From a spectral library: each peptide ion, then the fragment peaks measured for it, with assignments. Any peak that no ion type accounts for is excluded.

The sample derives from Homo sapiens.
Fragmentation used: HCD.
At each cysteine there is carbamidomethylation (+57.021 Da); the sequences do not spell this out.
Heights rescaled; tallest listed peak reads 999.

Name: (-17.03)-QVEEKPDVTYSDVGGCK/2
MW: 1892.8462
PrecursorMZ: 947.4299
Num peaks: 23
147.113 33 y1
211.108 37 b2
240.135 184 internal EK-H2O
258.146 33 internal EK
259.093 103 internal EE
340.149 145 b3
364.166 33 y3
421.182 140 y4
469.192 31 b4
520.255 192 y5
635.290 32 y6
713.338 109 y13++
722.325 78 y7
777.860 37 y14++
908.444 33 b8
938.439 77 prec-H2O++
986.432 147 y9
992.467 109 b9-NH3
1085.508 114 y10
1279.576 36 y12-H2O
1297.573 999 y12
1374.613 41 b12
1425.676 41 y13
Certainty: very strong

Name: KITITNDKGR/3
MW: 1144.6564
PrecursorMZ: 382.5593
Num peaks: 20
101.108 69 a1
112.087 57 R-NH3 immonium
158.092 45 y1-NH3
175.119 252 y1
187.144 999 internal IT-CO
197.127 72 internal IT-H2O
215.139 300 internal IT
232.140 227 y2
345.680 251 y6++
360.237 441 y3
376.883 79 prec-NH3+++
402.223 194 y7++
452.745 176 y8++
475.263 90 y4
509.288 50 y9++
589.302 195 y5
673.323 76 y6-NH3
690.352 670 y6
803.430 202 y7
904.475 77 y8
Certainty: very strong

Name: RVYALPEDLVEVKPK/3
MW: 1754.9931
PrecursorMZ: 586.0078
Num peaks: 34
129.103 148 y1-H2O
199.109 47 internal PE-CO
201.124 44 internal DL-CO
226.156 41 y2-H2O
227.104 90 internal PE
228.171 45 internal VK
229.119 74 internal DL
244.167 204 y2
328.188 38 internal DLV
342.131 350 internal PED
350.225 109 y6++
372.262 89 y3
406.767 57 y7++
455.217 54 internal LPED
464.283 50 y8++
471.331 172 y4
472.748 109 b8++
490.280 274 b4
529.290 76 b9++
568.325 37 y10-H2O++
575.370 104 a5
577.329 317 y10++
578.826 65 b10++
582.364 49 y5-H2O
600.375 501 y5
603.364 999 b5
699.443 386 y6
812.529 86 y7
829.461 94 b7
927.558 141 y8
944.487 529 b8
1056.597 72 y9
1057.577 243 b9
1153.647 76 y10
Certainty: very strong